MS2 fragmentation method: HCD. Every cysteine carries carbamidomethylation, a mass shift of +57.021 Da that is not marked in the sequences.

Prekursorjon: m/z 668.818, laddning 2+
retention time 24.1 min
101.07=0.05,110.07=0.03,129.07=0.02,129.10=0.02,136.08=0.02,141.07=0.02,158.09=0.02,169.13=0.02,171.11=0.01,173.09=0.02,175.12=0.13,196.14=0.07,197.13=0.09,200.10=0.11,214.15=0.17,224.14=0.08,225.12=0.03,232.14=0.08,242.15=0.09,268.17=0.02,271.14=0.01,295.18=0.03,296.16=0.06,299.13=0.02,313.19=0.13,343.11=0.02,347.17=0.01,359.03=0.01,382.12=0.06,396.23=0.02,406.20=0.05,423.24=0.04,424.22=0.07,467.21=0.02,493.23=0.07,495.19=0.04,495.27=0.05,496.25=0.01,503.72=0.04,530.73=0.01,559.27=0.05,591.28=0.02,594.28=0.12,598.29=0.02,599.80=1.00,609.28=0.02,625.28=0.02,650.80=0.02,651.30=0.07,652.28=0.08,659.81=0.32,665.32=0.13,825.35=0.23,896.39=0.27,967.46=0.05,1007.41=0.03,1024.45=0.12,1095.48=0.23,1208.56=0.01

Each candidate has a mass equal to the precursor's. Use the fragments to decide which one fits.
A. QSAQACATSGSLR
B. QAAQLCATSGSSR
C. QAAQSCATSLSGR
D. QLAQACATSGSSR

D fits best.

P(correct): 0.99
Identified fragments:
p-H2O++	659.81
y9	896.39
y11	1095.48
y8	825.35
a2	214.15
b3	313.19
y1	175.12
y7	665.32
y10	1024.45
y6	594.28
int(AQ)	200.10
b2	242.15
b2-H2O	224.14
b4-NH3	424.22
y5	493.23
b3-NH3	296.16
y4	406.20
a1	101.07
b4-H2O	423.24
y10-H2O++	503.72
b3-H2O	295.18
y10-NH3	1007.41
b2-NH3	225.12
y1-NH3	158.09
int(AT)	173.09
int(AQA)	271.14